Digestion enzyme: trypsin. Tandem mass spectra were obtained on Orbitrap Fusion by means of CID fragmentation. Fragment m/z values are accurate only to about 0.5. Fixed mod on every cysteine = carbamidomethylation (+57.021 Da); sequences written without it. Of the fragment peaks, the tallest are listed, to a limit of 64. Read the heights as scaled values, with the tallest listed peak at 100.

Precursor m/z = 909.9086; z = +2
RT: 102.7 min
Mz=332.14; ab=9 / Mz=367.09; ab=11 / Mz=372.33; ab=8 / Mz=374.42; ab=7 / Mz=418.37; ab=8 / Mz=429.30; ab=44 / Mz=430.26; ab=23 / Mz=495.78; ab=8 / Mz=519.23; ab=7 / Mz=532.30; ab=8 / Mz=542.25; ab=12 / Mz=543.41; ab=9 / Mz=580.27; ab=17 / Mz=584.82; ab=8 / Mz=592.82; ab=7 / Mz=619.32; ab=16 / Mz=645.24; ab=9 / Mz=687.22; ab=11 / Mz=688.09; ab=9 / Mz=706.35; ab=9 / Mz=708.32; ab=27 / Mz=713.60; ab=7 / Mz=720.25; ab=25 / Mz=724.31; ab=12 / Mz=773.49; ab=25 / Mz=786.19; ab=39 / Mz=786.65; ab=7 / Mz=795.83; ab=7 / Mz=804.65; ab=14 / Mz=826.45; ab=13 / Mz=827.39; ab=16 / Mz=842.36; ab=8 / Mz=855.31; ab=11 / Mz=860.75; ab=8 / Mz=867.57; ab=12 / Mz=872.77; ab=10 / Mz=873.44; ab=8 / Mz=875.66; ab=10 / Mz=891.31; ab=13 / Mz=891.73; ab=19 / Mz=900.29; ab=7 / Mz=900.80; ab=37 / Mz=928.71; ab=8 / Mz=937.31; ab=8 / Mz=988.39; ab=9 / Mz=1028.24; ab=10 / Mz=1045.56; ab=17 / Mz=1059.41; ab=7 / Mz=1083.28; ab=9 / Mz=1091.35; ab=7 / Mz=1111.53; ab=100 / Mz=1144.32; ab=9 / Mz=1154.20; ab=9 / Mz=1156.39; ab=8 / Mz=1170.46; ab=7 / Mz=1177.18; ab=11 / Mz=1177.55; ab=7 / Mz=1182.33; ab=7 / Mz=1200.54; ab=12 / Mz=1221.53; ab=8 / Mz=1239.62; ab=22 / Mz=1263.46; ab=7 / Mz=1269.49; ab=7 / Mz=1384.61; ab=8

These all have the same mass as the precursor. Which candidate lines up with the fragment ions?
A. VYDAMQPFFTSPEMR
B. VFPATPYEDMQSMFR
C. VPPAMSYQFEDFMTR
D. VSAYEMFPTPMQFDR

The answer is VYDAMQPFFTSPEMR, option A. The counts of b and y ions that match are 11 for A, 2 for B, 2 for C and 3 for D.

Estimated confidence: 99%
Fragment matches:
532.30 → y4+
619.32 → y5+ +S
720.25 → y6+ +T
867.57 → y7+ +F
1111.53 → y9+ +PF
1239.62 → y10+ +Q
580.27 → b5+
708.32 → b6+ +Q
1200.54 → b10+
1384.61 → b12+ +SP
1221.53 → y10-H2O+
1269.49 → b11-H2O+
900.80 → precursor-H2O++